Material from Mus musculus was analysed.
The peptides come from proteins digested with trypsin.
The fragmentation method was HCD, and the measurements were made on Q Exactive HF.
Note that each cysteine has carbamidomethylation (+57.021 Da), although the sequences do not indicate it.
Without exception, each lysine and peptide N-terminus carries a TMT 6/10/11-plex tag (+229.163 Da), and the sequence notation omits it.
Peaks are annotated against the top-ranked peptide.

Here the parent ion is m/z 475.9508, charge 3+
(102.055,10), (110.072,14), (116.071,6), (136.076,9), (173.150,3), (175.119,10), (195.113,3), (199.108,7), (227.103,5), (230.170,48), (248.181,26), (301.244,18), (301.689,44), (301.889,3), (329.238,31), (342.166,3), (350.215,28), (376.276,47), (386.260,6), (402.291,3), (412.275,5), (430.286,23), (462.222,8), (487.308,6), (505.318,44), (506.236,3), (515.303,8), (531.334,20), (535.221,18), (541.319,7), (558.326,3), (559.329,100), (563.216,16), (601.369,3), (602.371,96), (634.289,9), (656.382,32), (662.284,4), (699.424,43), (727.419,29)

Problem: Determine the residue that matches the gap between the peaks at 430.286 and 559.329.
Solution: The gap equals 129.043 and corresponds to glutamate (E), which has a residue mass of 129.043.

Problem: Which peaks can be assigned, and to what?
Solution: y1 +K = 376.276, y2 +E = 505.318, y3 +P = 602.371, y3^2+ = 301.689, y4 +P = 699.424, y4^2+ = 350.215, b1 +V = 329.238, b2 +T = 430.286, b3 +E = 559.329, b4 +P = 656.382, b5 +A = 727.419, y2-18 = 487.308, b2-18 = 412.275, b3-18 = 541.319, a1 = 301.244, a2 = 402.291, a3 = 531.334, int. PP = 195.113, int. EP-28 = 199.108, int. EP = 227.103, imm(E) = 102.055, tag ion = 230.170

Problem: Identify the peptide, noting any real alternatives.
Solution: {"VTEPAPPEK": "99%"}

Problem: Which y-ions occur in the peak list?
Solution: y1, y2, y3 and y4.